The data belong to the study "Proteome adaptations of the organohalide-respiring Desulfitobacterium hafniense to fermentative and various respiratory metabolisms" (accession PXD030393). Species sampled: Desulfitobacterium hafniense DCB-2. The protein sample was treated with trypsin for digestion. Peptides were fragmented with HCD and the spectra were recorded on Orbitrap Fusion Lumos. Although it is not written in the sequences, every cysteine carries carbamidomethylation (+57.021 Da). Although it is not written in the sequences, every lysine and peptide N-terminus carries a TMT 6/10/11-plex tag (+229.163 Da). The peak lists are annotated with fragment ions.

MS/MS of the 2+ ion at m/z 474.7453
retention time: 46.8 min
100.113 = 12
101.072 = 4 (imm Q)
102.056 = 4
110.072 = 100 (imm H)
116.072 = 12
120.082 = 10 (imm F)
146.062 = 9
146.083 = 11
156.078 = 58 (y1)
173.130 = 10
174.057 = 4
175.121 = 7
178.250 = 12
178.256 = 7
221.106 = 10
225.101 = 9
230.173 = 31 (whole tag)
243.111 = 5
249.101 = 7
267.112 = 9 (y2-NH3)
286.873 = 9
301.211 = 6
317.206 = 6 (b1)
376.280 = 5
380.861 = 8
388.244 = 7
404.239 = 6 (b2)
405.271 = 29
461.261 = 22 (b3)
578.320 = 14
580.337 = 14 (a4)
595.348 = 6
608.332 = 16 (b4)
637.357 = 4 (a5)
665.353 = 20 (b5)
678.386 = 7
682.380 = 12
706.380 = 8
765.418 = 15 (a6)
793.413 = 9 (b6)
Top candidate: SSGFGQH, high, 98%
Formula: C38[13C]4H62N11[15N]O13 | Theoretical neutral mass: 947.4664 Da | Mass error: +10.2 ppm | Intensity explained: 59% | Bonds covered: 6 of 6 | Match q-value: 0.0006 | Source protein: Filaggrin-2 (FLG2, Q5D862) | Species: Homo sapiens | Neutral mass: 947.476 Da | Residues the ladder does not order: none